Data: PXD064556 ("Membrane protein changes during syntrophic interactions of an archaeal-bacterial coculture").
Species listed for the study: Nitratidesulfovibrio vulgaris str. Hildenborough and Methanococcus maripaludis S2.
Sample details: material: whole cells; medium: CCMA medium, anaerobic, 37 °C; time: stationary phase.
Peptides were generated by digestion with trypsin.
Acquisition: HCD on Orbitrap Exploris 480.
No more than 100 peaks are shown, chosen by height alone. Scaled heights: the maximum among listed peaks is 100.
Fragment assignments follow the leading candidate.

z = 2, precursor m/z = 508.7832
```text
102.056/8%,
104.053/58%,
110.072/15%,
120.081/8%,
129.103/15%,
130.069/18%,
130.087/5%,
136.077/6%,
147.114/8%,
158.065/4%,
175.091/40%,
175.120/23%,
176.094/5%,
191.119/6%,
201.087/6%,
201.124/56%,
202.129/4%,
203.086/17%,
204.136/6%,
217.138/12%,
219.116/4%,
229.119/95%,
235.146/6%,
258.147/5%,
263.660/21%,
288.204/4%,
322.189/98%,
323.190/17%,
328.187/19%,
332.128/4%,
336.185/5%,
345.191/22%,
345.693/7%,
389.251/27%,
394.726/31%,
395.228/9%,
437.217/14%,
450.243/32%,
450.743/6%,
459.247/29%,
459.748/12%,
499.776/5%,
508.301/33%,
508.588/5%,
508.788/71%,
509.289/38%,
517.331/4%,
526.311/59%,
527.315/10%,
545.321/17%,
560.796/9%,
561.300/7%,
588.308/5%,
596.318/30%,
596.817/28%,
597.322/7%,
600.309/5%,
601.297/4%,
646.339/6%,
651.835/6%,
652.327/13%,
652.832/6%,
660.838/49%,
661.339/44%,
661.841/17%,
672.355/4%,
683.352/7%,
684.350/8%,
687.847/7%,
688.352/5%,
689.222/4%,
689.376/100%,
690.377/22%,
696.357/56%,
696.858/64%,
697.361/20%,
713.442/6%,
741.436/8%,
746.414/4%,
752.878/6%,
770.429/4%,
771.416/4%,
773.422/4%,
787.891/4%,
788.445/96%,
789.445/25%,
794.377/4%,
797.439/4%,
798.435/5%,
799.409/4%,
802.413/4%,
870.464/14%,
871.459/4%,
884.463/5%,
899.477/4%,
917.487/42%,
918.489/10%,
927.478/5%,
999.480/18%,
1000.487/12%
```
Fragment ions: 175.120 = y1 +R | 288.204 = y2 +L | 389.251 = y3 +T | 526.311 = y4 +H | 263.660 = y4++ | 689.376 = y5 +Y | 345.191 = y5++ | 788.445 = y6 +V | 394.726 = y6++ | 917.487 = y7 +E | 459.247 = y7++ | 229.119 = b2 +VE | 328.187 = b3 +V | 508.301 = y4-H2O | 672.355 = y5-NH3 | 336.185 = y5-H2O++ | 770.429 = y6-H2O | 771.416 = y6-NH3 | 899.477 = y7-H2O | 450.243 = y7-H2O++ | 201.124 = a2 | 499.776 = p-H2O++ | 102.056 = Imm-E | 110.072 = Imm-H | 136.077 = Imm-Y | 202.129 = a2 M+1 | 345.693 = y5++ M+1 | 395.228 = y6++ M+1 | 450.743 = y7-H2O++ M+1 | 459.748 = y7++ M+1 | 527.315 = y4 M+1 | 690.377 = y5 M+1 | 789.445 = y6 M+1 | 918.489 = y7 M+1
First choice: VEVYHTLR
Estimated probability: 99%
Close rivals: -
Molecular formula: C46H73N13O13; Calculated monoisotopic mass: 1015.5451 Da; Error: +6.7 ppm; Cleavages seen: 7 of 7; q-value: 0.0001; Neutral mass: 1015.552 Da; Order not fixed by the main ion series: none